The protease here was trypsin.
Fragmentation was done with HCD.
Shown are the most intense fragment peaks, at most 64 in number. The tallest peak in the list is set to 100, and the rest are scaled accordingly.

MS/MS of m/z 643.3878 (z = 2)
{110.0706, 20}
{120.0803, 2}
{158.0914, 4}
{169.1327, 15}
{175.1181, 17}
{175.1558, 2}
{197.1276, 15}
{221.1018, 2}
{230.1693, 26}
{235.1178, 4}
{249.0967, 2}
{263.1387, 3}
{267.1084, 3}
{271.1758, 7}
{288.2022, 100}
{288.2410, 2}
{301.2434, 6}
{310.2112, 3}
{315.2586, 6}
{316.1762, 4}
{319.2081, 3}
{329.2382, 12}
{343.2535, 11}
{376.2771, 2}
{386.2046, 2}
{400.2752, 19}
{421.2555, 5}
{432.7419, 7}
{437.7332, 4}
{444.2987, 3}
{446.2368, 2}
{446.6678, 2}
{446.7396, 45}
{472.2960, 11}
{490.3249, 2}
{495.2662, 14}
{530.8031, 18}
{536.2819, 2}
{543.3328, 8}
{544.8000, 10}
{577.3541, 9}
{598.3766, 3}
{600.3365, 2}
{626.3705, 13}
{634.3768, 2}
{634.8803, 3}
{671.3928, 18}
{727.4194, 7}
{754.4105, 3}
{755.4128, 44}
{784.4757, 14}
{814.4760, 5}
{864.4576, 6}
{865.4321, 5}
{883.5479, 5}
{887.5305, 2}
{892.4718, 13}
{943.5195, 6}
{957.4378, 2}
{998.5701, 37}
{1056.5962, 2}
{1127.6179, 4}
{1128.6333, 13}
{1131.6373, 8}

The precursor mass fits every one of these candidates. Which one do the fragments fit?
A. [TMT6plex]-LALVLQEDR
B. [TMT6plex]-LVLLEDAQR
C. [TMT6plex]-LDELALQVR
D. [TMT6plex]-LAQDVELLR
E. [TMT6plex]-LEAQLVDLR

[TMT6plex]-LEAQLVDLR (E).

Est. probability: 0.99
Annotated peaks:
158.09  y1-17
175.12  y1
230.17  tag ion
271.18  y2-17
288.20  y2
315.26  a1
343.25  b1
386.20  y3-17
444.30  a2
472.30  b2
543.33  b3
634.38  precursor-18^2+
634.88  precursor-18^2+ 13C
671.39  b4
784.48  b5
814.48  y7
883.55  b6
943.52  y8
998.57  b7